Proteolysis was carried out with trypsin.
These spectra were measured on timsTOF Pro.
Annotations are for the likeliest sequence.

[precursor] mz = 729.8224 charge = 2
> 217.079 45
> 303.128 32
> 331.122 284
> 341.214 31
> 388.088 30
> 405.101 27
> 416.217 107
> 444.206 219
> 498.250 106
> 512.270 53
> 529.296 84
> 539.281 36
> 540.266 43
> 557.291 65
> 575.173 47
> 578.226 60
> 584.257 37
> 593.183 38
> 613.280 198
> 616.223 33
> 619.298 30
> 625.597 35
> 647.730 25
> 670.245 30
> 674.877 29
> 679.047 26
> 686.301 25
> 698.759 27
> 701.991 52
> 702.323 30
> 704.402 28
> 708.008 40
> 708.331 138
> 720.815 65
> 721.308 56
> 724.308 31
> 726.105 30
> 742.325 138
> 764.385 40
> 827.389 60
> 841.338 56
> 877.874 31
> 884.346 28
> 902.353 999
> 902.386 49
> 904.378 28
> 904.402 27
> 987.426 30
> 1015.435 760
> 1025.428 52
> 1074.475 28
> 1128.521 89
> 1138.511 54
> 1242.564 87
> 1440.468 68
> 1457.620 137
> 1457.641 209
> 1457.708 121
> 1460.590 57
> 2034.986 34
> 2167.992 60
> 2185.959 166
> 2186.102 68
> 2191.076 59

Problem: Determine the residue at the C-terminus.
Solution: Residue: lysine (K).

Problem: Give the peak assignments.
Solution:
  217.079 b(2)+
  303.128 a(3)+
  331.122 b(3)+
  444.206 b(4)+
  498.250 y(4)+
  529.296 a(5)+
  539.281 b(5)-H2O+
  540.266 b(5)-NH3+
  557.291 b(5)+
  613.280 y(5)+
  720.815 p-H2O++
  721.308 p-NH3++
  724.308 y(6)-H2O+
  742.325 y(6)+
  884.346 y(7)-H2O+
  902.353 y(7)+
  1015.435 y(8)+
  1128.521 y(9)+
  1242.564 y(10)+

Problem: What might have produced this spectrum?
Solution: TDNLIC(+57.02)EDTSYK (near certain)

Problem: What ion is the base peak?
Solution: m/z 902.353 = y(7)+; the last 7 residues (CEDTSYK), charge 1+.

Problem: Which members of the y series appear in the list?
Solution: y4, y5, y6, y7, y8, y9 and y10.

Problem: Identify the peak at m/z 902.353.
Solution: That's y(7)+ at m/z 902.353, in other words the last 7 residues (CEDTSYK), charge 1+.